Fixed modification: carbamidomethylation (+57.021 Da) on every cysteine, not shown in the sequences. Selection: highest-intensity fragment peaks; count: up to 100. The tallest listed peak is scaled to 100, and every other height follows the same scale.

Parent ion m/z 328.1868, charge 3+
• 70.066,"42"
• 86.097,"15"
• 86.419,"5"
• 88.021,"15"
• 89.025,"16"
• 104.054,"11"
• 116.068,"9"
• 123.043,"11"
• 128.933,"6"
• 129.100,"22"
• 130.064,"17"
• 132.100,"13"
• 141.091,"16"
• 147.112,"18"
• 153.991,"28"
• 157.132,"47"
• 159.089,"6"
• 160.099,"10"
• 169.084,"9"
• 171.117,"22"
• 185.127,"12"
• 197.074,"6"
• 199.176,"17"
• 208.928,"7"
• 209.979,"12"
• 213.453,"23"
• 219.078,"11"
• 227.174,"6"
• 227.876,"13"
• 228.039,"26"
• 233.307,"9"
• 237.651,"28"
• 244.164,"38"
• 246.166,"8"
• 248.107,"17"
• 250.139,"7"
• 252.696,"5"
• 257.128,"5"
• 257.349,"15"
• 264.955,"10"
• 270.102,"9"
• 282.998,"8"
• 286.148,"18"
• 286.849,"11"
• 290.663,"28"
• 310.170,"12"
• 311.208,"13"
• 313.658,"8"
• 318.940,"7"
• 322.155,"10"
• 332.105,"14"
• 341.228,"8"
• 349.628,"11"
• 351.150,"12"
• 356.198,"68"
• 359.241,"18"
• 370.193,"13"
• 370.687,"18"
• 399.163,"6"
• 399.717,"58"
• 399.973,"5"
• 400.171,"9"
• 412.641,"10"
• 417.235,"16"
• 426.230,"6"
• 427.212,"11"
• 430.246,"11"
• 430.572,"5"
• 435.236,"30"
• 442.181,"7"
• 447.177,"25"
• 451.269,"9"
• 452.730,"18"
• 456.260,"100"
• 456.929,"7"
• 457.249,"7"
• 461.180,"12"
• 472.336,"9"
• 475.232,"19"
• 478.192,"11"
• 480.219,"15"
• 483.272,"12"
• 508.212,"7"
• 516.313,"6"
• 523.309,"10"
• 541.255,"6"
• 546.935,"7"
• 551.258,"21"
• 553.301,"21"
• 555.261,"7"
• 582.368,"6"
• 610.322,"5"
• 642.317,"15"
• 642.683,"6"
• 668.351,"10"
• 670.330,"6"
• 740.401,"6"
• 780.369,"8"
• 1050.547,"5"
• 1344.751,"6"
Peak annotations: [(147.112, "y1 +K"), (244.164, "y2 +P"), (430.246, "y3 +W"), (642.317, "y5 +PD"), (399.717, "y6²⁺ +R"), (456.260, "y7²⁺ +L"), (185.127, "b2 +AL"), (341.228, "b3 +R"), (171.117, "b3²⁺"), (553.301, "b5 +PD"), (370.193, "b6²⁺ +W"), (129.100, "y1-H2O"), (157.132, "a2"), (399.163, "internal-PDW"), (555.261, "internal-RPDW"), (70.066, "imm. P"), (86.097, "imm. L/I"), (159.089, "imm. W")]
Putative peptide: ALRPDWPK (confidence 0.99)
Modified residues: none | Calculated monoisotopic mass: 981.5396 Da | Matched intensity: 31%

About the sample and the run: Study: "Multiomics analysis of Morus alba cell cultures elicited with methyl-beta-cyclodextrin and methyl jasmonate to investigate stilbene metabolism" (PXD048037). Species: Morus alba. Recorded for this sample: material: suspension culture cells; extract: total protein, phenol extraction, tryptic digest. Proteins were proteolysed with trypsin. Precursors were fragmented using CID; instrument: 6550 iFunnel Q-TOF LC/MS.